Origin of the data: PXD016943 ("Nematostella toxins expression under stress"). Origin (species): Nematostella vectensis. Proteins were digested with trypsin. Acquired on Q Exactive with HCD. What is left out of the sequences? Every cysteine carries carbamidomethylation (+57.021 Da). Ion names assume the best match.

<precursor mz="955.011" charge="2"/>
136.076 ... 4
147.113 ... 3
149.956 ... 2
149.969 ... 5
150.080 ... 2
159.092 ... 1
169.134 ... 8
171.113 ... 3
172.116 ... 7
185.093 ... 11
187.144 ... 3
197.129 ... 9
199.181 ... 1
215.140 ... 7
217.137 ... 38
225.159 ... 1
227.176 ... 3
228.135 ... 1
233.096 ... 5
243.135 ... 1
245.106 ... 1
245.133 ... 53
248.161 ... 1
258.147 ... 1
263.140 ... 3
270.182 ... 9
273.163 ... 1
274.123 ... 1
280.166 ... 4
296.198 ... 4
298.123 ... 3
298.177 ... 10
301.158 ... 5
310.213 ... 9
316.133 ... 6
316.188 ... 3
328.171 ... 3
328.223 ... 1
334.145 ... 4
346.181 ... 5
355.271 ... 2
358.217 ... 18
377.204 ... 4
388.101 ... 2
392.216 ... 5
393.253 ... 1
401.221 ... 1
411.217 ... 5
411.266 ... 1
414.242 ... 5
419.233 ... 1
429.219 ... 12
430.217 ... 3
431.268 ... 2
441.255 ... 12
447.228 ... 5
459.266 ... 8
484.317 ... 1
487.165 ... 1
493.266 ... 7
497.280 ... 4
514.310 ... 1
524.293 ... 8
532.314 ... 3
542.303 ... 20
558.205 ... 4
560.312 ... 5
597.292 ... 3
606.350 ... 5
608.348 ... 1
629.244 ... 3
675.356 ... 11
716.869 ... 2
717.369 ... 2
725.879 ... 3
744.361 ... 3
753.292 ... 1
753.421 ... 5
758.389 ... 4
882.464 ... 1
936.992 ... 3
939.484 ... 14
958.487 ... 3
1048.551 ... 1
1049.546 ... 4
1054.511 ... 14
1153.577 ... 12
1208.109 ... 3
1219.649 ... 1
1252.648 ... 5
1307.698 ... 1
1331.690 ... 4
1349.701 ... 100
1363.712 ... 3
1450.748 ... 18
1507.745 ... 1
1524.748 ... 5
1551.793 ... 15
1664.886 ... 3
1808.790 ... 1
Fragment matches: 147.113 is y1, 248.161 is y2, 392.216 is y4, 493.266 is y5, 606.350 is y6, 753.421 is y7, 882.464 is y8, 939.484 is y9, 1054.511 is y10, 1153.577 is y11, 1252.648 is y12, 1349.701 is y13, 675.356 is y13(2+), 1450.748 is y14, 725.879 is y14(2+), 1551.793 is y15, 1664.886 is y16, 245.133 is b2, 358.217 is b3, 459.266 is b4, 560.312 is b5, 1331.690 is y13-H2O, 716.869 is y14-H2O(2+), 717.369 is y14-NH3(2+), 441.255 is b4-H2O, 542.303 is b5-H2O, 217.137 is a2, 431.268 is a4, 169.134 is int(PV-CO), 187.144 is int(LT-CO), 197.129 is int(PV), 199.181 is int(LL-CO), 215.140 is int(LT), 227.176 is int(LL), 280.166 is int(TPV-H2O), 296.198 is int(PVV), 298.177 is int(TPV), 310.213 is int(LLT-H2O), 316.188 is int(LTT), 328.223 is int(LLT), 419.233 is int(FLTG), 447.228 is int(GEFL), 597.292 is int(PVVDGE)
Matches:
1) MLLTTPVVDGEFLTGSTK: confident
Mods: none
Elemental formula: C85H141N19O28S
Monoisotopic mass: 1907.9914 Da
Bond coverage: 15 of 17
Protein: Carboxylesterase type B domain-containing protein (NEMVEDRAFT_v1g119959, A7SIV4)
Residues: 281-298
Protein's organism: Nematostella vectensis
Order not shown by the fragments: M1-L2, G15-S16